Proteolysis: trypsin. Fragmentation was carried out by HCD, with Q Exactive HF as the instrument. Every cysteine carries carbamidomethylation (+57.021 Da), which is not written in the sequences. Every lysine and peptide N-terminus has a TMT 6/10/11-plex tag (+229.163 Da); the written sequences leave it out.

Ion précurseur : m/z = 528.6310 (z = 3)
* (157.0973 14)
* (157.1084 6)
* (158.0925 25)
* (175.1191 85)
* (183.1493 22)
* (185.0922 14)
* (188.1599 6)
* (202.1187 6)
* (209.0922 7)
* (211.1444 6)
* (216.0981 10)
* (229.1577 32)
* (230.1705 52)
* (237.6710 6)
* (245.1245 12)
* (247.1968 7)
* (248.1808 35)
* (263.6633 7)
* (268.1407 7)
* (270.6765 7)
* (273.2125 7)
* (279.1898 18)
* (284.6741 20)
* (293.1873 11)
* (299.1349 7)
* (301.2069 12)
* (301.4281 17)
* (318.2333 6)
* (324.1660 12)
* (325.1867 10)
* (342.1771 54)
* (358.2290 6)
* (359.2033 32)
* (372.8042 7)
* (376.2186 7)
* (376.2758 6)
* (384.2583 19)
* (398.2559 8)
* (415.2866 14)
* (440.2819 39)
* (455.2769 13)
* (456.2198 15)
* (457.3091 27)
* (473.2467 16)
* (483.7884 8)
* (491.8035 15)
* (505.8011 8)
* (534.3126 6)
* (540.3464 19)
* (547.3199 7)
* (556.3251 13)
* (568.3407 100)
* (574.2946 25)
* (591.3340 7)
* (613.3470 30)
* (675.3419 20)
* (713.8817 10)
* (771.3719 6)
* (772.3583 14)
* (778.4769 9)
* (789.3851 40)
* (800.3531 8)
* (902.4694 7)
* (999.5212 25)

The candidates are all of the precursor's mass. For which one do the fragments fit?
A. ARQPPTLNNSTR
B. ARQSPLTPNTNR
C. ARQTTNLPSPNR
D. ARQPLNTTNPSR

D

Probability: 0.99
Peaks accounted for: y1 175.1191; y3 359.2033; y4 473.2467; y5 574.2946; y6 675.3419; y7 789.3851; y8 902.4694; y9 999.5212; b1 301.2069; b2 457.3091; b2++ 229.1577; b3++ 293.1873; b5++ 398.2559; b6++ 455.2769; b7++ 505.8011; b8++ 556.3251; b9++ 613.3470; y1-H2O 157.1084; y1-NH3 158.0925; y2-NH3 245.1245; y3-NH3 342.1771; y4-NH3 456.2198; y7-H2O 771.3719; y7-NH3 772.3583; b2-NH3 440.2819; b3-NH3 568.3407; b3-NH3++ 284.6741; b5-NH3 778.4769; b8-H2O++ 547.3199; a1 273.2125; int PS-CO 157.0973; int PL-CO 183.1493; int PS 185.0922; int PL 211.1444; int NT 216.0981; int NPS 299.1349; int PLN 325.1867; tag ion 230.1705